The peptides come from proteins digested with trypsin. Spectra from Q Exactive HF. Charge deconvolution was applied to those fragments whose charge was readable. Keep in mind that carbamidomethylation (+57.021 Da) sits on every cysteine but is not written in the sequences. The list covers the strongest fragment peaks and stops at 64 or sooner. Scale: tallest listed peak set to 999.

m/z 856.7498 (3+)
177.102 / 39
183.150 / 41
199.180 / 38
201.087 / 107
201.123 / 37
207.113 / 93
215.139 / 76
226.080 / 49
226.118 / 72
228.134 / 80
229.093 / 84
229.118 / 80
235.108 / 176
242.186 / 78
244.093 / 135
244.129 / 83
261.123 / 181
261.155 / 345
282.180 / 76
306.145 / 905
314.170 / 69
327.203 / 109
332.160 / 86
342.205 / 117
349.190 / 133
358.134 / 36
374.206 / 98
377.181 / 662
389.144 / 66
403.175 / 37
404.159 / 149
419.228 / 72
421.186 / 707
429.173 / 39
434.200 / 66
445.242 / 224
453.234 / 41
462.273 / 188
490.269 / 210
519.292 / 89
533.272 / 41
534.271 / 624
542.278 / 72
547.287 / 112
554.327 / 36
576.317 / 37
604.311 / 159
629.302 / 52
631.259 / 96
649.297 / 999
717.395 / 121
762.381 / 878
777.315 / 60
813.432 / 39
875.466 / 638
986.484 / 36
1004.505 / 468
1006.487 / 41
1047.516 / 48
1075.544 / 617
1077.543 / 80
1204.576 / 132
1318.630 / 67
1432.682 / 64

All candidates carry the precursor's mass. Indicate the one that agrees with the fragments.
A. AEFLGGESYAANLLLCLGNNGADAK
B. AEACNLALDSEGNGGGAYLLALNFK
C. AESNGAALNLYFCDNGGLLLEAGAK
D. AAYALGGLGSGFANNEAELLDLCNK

Option D.

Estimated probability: 99%
Annotated peaks: internal EA at 201.09 | internal LD-CO at 201.12 | internal AY-CO at 207.11 | internal LGG at 228.13 | internal NN at 229.09 | internal LD at 229.12 | internal AY at 235.11 | internal NE at 244.09 | y2-NH3 at 244.13 | y2 at 261.16 | b3 at 306.15 | internal AEL at 314.17 | a4 at 349.19 | internal NNE at 358.13 | b4 at 377.18 | y3-H2O at 403.18 | y3-NH3 at 404.16 | internal AYAL at 419.23 | y3 at 421.19 | internal ANNE at 429.17 | a5 at 462.27 | b5 at 490.27 | a6 at 519.29 | y4 at 534.27 | b6 at 547.29 | a7 at 576.32 | b7 at 604.31 | y5 at 649.30 | b8 at 717.40 | y6 at 762.38 | y7 at 875.47 | y8 at 1004.51 | b12-H2O at 1047.52 | y9 at 1075.54 | y10 at 1204.58 | y11 at 1318.63 | y12 at 1432.68